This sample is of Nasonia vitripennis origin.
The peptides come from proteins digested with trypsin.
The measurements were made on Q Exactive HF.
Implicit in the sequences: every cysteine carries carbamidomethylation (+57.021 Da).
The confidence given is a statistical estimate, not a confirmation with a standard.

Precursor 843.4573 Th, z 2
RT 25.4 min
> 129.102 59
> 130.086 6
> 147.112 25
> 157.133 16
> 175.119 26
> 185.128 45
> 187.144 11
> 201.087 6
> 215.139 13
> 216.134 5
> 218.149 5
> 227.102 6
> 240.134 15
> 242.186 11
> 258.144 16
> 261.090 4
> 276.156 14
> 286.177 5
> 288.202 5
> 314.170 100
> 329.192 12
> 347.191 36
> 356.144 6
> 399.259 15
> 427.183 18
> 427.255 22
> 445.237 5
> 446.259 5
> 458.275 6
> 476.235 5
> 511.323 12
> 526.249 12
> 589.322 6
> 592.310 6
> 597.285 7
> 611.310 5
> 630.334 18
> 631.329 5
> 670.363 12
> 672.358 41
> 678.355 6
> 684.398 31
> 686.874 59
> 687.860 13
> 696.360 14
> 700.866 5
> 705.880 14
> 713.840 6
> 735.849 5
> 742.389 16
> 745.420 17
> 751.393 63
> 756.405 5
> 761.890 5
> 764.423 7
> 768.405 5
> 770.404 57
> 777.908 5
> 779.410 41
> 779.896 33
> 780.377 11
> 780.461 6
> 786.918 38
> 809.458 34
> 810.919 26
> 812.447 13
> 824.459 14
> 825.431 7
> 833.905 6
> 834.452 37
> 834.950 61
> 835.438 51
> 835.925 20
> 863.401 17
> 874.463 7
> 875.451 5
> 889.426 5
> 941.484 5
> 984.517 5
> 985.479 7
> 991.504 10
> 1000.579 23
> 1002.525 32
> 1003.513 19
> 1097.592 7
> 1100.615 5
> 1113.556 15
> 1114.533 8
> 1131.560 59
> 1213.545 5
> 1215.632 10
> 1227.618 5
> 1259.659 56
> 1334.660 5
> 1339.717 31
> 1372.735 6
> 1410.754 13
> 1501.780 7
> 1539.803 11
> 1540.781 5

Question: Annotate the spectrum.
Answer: y1 = 147.112 | y2 = 276.156 | y3 = 347.191 | y4 = 476.235 | y5 = 589.322 | y6 = 745.420 | y7 = 874.463 | y8 = 1002.525 | y9 = 1131.560 | y10 = 1259.659 | y10^2+ = 630.334 | y11 = 1372.735 | y11^2+ = 686.874 | y12 = 1501.780 | y12^2+ = 751.393 | y13^2+ = 786.918 | b2 = 185.128 | b3 = 314.170 | b4 = 427.255 | b6 = 684.398 | b7 = 812.447 | b8 = 941.484 | b9 = 1097.592 | b11 = 1339.717 | b11^2+ = 670.363 | b12 = 1410.754 | b12^2+ = 705.880 | b13 = 1539.803 | b13^2+ = 770.404 | y1-H2O = 129.102 | y1-NH3 = 130.086 | y2-H2O = 258.144 | y8-H2O = 984.517 | y9-H2O = 1113.556 | y9-NH3 = 1114.533 | y11-NH3^2+ = 678.355 | y12-H2O^2+ = 742.389 | y13-H2O^2+ = 777.908 | b13-NH3^2+ = 761.890 | a2 = 157.133 | a3 = 286.177 | a4 = 399.259 | precursor-H2O^2+ = 834.452 | precursor-NH3^2+ = 834.950 | internal-AE = 201.087 | internal-IK = 242.186

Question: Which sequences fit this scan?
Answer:
- IAEIKEQERLEAEK (99%)

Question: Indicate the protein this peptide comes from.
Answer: Uncharacterized protein (A0A7M7H8L2), residues 405 to 418; number of other genes with the same peptide: 17.

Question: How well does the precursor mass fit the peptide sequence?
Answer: That is an error of +0.3 ppm, since the calculated m/z is 843.4571.

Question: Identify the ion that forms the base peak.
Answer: The annotation at m/z 314.170 is b3, which stands for the first 3 residues (IAE), charge 1+.

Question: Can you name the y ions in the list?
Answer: y1, y2, y3, y4, y5, y6, y7, y8, y9, y10, y11, y12 and y13.